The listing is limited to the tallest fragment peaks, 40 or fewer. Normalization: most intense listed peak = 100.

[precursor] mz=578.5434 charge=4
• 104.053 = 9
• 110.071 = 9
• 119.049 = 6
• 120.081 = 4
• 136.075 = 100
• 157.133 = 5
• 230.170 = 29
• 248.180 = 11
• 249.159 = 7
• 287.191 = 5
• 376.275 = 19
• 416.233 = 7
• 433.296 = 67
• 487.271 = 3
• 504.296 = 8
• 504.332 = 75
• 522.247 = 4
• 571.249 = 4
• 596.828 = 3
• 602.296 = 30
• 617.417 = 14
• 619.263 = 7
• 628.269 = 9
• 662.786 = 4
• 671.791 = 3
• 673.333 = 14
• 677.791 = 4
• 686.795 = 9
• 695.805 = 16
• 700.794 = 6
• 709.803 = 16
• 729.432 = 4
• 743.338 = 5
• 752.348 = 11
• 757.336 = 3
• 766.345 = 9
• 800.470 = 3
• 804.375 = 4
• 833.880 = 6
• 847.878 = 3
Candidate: (+229.16)-GEADAMSLDGGYLYIAGK(+229.16), carrying a sodium ion in place of a proton (+21.982 Da) at an undetermined site
Posterior probability: 0.90
Species: Bos taurus
Interpreted peaks:
imm(M) 104.053
imm(Y) 136.075
cleaved tag 230.170
b1 287.191
y1 376.275
b2 416.233
y2 433.296
b3 487.271
y3 504.332
b4 602.296
y4 617.417
b5 673.333
b6 804.375

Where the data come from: Sample origin: Mus musculus. The sample: material: primary lung fibroblasts; tmt channels: control, hypoosmotic, hyperosmotic, low temperature, high temperature (duplicates) mixed in one run. The enzyme used for digestion was trypsin. Which instrument and fragmentation? Q Exactive and HCD.